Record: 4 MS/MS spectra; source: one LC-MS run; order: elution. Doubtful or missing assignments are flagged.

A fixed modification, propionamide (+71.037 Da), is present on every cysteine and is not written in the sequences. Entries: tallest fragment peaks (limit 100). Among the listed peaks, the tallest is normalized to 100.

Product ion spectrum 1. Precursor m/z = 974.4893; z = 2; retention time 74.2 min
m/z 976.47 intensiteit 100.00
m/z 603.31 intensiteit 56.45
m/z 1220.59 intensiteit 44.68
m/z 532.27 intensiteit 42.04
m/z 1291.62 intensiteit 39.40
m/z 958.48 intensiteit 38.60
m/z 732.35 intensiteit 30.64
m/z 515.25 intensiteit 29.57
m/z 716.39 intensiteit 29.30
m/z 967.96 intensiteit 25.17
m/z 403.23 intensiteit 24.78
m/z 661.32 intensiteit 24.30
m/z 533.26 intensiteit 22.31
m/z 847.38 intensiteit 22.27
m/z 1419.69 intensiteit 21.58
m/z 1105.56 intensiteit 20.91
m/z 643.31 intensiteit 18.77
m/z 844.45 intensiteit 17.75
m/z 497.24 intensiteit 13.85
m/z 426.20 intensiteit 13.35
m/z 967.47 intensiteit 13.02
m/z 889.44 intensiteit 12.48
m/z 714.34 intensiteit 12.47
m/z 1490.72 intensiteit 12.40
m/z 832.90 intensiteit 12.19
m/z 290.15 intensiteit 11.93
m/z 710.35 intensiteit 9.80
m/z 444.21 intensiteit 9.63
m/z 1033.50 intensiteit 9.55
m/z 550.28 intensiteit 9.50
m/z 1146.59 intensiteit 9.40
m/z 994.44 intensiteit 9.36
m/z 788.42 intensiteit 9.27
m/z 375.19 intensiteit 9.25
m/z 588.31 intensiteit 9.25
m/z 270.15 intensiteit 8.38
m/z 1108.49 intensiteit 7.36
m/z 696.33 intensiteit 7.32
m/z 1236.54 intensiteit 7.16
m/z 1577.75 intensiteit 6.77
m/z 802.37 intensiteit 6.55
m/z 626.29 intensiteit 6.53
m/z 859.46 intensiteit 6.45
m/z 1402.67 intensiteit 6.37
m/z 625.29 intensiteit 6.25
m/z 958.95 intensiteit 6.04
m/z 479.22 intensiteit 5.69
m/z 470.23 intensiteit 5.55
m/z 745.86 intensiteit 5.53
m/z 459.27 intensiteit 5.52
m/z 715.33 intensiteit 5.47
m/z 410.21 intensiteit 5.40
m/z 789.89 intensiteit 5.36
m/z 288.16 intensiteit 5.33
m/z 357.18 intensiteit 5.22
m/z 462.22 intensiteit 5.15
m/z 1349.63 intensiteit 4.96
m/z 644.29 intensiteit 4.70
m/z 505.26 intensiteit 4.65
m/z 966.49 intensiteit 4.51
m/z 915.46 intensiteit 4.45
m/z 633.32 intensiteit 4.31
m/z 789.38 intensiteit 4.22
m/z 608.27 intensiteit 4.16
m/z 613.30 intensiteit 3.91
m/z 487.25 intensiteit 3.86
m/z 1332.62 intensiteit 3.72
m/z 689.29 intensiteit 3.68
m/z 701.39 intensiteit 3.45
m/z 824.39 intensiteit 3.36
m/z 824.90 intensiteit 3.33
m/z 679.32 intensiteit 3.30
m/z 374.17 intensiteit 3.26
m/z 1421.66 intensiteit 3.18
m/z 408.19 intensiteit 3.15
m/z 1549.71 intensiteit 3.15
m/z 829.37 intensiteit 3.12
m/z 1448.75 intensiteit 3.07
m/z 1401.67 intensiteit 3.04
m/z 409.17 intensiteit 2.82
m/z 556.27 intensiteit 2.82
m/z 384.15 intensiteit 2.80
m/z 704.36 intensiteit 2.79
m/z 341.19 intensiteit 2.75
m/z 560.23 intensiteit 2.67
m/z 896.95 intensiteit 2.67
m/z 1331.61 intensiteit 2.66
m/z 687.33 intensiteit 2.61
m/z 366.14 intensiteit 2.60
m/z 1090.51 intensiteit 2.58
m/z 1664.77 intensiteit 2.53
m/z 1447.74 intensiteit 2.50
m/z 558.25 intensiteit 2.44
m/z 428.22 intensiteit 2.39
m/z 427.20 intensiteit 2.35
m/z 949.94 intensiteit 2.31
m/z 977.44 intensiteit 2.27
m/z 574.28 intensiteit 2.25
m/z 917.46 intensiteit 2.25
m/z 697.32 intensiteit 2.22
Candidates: {"GVESQGMLLCASIEGINR": "90%"}
Peak assignments:
| m/z | ion |
|---|---|
| 459.27 | y4 |
| 588.31 | y5 |
| 701.39 | y6 |
| 788.42 | y7 |
| 859.46 | y8 |
| 1033.50 | y9 |
| 1146.59 | y10 |
| 1447.74 | y13 |
| 558.25 | b6 |
| 689.29 | b7 |
| 802.37 | b8 |
| 915.46 | b9 |
| 1448.75 | y13 isotope |

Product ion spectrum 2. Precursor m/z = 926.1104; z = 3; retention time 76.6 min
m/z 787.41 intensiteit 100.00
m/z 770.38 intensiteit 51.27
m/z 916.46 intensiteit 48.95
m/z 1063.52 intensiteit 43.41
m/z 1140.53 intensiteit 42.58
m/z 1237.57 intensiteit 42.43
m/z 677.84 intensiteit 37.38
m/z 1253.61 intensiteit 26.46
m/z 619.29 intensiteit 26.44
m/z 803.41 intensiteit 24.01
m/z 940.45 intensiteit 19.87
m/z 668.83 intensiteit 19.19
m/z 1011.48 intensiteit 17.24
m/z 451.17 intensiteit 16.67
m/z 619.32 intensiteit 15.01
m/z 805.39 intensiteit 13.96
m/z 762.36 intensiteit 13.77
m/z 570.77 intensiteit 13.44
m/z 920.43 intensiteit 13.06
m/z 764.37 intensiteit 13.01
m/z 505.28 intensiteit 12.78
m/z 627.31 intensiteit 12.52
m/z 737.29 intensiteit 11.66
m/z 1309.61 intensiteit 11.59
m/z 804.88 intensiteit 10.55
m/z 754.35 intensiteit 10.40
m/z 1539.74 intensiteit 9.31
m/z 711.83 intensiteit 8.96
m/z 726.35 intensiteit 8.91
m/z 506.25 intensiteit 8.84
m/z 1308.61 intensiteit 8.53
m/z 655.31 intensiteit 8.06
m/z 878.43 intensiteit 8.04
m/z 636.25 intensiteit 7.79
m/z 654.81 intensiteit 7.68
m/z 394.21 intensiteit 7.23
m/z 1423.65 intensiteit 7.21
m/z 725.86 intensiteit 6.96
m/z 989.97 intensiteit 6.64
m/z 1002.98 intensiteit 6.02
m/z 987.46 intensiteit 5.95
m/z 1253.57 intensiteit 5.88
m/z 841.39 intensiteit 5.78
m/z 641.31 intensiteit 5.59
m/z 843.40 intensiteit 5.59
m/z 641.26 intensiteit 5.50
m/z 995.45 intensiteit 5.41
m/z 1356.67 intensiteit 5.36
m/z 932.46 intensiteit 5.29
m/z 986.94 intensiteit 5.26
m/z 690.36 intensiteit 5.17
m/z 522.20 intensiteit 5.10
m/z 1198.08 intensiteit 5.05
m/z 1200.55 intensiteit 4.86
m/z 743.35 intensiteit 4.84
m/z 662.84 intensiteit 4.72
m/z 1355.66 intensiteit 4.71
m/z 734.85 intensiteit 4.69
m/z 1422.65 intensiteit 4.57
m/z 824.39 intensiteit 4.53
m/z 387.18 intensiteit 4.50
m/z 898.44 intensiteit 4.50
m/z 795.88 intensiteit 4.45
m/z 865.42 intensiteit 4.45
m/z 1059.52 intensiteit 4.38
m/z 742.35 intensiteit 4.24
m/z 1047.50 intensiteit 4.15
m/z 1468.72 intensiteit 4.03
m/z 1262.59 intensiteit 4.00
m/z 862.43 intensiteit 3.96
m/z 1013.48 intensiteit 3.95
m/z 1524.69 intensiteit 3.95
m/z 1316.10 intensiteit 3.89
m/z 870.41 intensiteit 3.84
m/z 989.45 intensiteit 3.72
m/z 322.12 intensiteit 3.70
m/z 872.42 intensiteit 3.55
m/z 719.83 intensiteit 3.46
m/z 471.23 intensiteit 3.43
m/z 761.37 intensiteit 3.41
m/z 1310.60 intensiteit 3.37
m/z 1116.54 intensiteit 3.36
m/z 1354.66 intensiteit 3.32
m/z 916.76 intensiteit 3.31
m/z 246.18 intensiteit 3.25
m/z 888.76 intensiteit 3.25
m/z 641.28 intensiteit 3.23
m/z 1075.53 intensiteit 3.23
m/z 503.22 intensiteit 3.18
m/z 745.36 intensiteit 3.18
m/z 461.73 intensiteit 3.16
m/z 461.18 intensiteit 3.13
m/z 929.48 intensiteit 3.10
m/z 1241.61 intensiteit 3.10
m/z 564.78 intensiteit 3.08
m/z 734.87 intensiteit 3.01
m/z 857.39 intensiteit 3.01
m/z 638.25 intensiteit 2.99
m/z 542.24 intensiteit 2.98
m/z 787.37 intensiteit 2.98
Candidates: {"FINDLM(ox)QVLYTNEYMATHSLTGAK": "60%", "something unlisted": "40%"}
Peak assignments:
| m/z | ion |
|---|---|
| 1308.61 | y12 |
| 654.81 | y12²⁺ |
| 1422.65 | y13 |
| 711.83 | y13²⁺ |
| 762.36 | y14²⁺ |
| 1253.61 | b10 |
| 1354.66 | b11 |
| 920.43 | p-NH3³⁺ |
| 655.31 | y12²⁺ isotope |
| 1309.61 | y12 isotope |
| 1355.66 | b11 isotope |
| 1356.67 | b11 2nd isotope |
| 1423.65 | y13 isotope |

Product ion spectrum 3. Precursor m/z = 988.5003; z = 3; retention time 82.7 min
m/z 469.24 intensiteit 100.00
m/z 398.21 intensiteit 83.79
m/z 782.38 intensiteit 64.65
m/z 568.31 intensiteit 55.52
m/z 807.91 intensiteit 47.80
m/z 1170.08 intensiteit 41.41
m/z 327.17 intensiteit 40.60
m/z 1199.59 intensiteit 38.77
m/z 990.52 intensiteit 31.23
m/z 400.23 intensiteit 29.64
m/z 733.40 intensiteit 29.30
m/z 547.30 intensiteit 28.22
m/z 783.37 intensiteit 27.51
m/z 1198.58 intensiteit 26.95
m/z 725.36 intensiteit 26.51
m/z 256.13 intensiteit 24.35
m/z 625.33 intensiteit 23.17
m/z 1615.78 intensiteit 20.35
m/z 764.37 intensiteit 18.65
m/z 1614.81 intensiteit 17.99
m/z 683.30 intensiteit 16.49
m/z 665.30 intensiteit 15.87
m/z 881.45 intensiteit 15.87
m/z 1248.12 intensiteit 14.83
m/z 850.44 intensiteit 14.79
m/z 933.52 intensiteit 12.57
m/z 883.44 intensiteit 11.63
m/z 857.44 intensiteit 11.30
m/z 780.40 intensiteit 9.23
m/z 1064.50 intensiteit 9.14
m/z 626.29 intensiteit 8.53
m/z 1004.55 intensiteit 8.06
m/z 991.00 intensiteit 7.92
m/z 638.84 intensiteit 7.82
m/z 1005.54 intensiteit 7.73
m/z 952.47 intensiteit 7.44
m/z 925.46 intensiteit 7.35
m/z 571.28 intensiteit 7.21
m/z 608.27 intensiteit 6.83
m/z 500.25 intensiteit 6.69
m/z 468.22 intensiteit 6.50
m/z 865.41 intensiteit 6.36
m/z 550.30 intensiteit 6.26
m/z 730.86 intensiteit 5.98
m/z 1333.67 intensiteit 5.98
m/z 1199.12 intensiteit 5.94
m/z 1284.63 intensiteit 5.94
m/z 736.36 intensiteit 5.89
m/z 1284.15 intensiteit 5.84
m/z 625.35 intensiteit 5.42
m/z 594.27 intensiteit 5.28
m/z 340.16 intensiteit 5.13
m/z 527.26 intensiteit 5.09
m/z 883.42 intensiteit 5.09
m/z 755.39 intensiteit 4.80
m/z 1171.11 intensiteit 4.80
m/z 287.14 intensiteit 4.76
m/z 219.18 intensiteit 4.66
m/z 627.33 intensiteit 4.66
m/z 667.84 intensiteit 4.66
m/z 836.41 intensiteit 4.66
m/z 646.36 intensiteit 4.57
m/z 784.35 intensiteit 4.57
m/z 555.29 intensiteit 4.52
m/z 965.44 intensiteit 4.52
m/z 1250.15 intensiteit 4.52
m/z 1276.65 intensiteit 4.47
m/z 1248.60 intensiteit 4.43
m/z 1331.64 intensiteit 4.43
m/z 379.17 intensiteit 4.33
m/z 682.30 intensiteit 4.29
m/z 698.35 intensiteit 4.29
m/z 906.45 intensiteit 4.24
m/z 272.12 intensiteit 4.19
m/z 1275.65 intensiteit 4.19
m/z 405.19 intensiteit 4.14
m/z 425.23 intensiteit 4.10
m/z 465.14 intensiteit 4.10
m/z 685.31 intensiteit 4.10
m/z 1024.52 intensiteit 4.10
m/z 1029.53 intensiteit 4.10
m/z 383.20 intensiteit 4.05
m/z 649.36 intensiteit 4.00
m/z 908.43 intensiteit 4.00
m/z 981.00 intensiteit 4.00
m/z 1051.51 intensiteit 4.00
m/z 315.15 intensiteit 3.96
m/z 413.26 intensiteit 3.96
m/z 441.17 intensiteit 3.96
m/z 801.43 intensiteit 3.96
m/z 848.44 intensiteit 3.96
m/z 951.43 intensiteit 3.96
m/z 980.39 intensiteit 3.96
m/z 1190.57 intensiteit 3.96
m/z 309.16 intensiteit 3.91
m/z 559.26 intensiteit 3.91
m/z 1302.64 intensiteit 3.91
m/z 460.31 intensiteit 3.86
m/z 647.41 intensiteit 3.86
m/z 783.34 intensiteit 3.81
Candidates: {"(ac)-AAAAAAVGPGAGGAGSAVPGGAGPCATVSVFPGAR": "99%"}
Peak assignments:
| m/z | ion |
|---|---|
| 400.23 | y4 |
| 547.30 | y5 |
| 646.36 | y6 |
| 733.40 | y7 |
| 933.52 | y9 |
| 1004.55 | y10 |
| 1275.65 | y12 |
| 730.86 | y15²⁺ |
| 1614.81 | y17 |
| 807.91 | y17²⁺ |
| 857.44 | y18²⁺ |
| 1170.08 | y27²⁺ |
| 1198.58 | y28²⁺ |
| 1248.12 | y29²⁺ |
| 256.13 | b3 |
| 327.17 | b4 |
| 398.21 | b5 |
| 469.24 | b6 |
| 568.31 | b7 |
| 625.33 | b8 |
| 850.44 | b11 |
| 383.20 | y4-NH3 |
| 848.44 | y18-H2O²⁺ |
| 309.16 | b4-H2O |
| 550.30 | b7-H2O |
| 287.14 | internal AGSA |
| 340.16 | internal PGAGG |
| 1276.65 | y12 isotope |

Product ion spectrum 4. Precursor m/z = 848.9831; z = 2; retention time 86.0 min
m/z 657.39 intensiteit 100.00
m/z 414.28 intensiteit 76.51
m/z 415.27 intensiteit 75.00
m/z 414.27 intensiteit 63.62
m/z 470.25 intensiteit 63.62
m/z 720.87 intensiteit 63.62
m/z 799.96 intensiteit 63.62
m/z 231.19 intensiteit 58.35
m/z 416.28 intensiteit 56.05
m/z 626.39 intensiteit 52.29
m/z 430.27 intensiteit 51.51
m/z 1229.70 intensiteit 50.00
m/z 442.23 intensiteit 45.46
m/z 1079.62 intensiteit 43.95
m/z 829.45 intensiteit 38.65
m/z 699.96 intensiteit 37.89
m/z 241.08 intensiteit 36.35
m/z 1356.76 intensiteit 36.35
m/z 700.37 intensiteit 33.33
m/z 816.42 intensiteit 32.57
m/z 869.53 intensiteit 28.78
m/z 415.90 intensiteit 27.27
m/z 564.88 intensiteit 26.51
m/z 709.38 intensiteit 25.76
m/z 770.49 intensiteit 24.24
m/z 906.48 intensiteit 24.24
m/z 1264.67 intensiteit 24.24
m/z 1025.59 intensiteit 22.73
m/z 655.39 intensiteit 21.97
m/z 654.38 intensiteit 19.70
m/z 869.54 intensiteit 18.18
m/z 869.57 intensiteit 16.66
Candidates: {"VLQEALCVISGVPGLK": "90%"}
Peak assignments:
| m/z | ion |
|---|---|
| 414.27 | y4 |
| 657.39 | y7 |
| 770.49 | y8 |
| 869.54 | y9 |
| 1356.76 | y13 |
| 470.25 | b4 |
| 654.38 | b6 |
| 1025.59 | y10-H2O |
| 626.39 | a6 |
| 442.23 | internal LQEA |

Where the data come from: Sample from Homo sapiens. The sample: material: cerebral cortex; clinical group: chronic traumatic encephalopathy; extract: sarkosyl-insoluble fraction. The sample was digested using trypsin. Data acquired on timsTOF Pro.